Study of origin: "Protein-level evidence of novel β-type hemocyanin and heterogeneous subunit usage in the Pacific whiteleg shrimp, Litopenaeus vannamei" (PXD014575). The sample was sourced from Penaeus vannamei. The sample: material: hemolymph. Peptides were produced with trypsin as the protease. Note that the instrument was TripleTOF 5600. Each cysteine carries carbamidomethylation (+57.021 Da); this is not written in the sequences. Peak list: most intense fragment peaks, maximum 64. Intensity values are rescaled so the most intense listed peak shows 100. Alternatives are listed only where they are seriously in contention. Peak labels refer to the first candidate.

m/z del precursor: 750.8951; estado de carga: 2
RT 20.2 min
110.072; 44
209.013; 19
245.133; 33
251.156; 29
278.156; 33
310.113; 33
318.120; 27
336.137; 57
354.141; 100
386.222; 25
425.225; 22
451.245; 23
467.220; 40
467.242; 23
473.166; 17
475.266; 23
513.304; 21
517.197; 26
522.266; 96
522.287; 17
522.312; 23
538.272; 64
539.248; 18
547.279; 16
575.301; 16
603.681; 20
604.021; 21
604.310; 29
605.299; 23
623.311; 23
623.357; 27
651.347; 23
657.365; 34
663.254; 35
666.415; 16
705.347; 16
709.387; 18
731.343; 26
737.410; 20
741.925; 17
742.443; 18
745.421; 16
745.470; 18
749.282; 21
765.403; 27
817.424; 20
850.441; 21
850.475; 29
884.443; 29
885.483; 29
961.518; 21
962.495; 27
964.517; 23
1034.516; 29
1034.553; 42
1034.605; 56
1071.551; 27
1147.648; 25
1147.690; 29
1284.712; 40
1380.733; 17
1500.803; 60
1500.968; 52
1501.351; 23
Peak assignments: 278.156 = y2 +MK; 425.225 = y3 +F; 522.266 = y4 +P; 623.311 = y5 +T; 850.441 = y7 +NL; 1034.553 = y9 +AI; 1147.648 = y10 +L; 1284.712 = y11 +H; 354.141 = b3 +DTH; 467.220 = b4 +L; 538.272 = b5 +A; 651.347 = b6 +I; 765.403 = b7 +N; 336.137 = b3-18; 961.518 = b9-18; 962.495 = b9-17; 110.072 = immonium H
Proposed peptides: {"DTHLAINLTPFMK": "firm"}
Elemental formula: C68H109N17O19S
Calculated monoisotopic mass: 1499.7806 Da
Precursor error: -3.3 ppm
Matched intensity: 37%
Cleavages seen: 10 of 12
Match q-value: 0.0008
Order not shown by the fragments: D1-T2, M12-K13